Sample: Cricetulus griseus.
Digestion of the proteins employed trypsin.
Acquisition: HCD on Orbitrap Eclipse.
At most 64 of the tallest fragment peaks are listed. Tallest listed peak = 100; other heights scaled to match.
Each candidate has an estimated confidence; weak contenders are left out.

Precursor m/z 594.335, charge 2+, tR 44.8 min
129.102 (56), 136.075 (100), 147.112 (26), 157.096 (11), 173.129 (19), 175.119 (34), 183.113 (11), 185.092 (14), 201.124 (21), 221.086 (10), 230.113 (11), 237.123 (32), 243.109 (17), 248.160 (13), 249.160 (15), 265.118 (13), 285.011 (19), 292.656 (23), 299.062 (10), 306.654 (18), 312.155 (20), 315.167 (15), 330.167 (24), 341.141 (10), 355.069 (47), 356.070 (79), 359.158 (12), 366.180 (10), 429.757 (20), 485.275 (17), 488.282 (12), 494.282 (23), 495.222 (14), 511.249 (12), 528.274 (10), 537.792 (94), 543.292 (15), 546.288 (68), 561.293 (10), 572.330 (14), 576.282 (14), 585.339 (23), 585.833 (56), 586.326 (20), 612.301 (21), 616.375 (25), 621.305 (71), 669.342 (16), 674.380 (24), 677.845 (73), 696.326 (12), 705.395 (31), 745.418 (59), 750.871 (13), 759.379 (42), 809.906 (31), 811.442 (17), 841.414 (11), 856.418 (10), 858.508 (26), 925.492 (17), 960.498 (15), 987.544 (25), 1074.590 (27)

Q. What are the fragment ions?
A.
y1: 175.12
y4: 488.28
y5: 616.38
y6: 745.42
y7: 858.51
y7^2: 429.76
y8: 987.54
y8^2: 494.28
y9: 1074.59
y9^2: 537.79
b2: 201.12
b3: 330.17
y8-H2O^2: 485.28
b2-H2O: 183.11
b3-H2O: 312.16
b8-NH3: 925.49
a2: 173.13
prec-H2O^2: 585.34
prec-NH3^2: 585.83

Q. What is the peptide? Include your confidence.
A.
- ISEIEKEIAR (0.99)

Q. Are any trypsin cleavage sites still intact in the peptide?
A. 1 found, after K6.

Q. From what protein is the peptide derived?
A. Developmentally-regulated GTP-binding protein 2 (Drg2, G3GVH4), residues 7 to 16.

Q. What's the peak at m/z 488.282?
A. At m/z 488.282 the ion is y4, which denotes the last 4 residues (EIAR), charge 1+.

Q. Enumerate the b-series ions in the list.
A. b2 and b3.